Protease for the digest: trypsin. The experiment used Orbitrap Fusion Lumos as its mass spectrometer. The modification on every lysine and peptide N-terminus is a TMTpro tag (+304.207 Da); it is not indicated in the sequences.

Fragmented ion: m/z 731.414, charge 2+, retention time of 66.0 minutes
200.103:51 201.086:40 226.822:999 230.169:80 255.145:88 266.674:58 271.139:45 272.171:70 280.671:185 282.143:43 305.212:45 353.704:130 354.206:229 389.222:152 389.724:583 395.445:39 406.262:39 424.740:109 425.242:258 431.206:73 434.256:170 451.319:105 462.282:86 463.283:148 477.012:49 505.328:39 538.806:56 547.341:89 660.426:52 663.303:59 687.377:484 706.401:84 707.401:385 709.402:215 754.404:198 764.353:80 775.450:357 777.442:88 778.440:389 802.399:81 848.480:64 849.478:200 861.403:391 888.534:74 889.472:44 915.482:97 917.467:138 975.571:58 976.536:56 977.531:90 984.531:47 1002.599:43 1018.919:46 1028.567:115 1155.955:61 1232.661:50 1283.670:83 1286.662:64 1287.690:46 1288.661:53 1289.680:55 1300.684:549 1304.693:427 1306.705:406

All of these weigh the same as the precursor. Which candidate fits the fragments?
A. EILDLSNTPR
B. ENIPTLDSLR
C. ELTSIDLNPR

It's A: EILDLSNTPR.

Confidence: 99%
Fragment annotation: y2-NH3+ (255.15) | y2+ (272.17) | whole tag (305.21) | a1+ (406.26) | b1+ (434.26) | b2+ (547.34) | b3+ (660.43) | y6+ (687.38) | b4+ (775.45) | y7+ (802.40) | b5+ (888.53) | y8+ (915.48) | b6+ (975.57) | y9+ (1028.57) | b9+ (1287.69)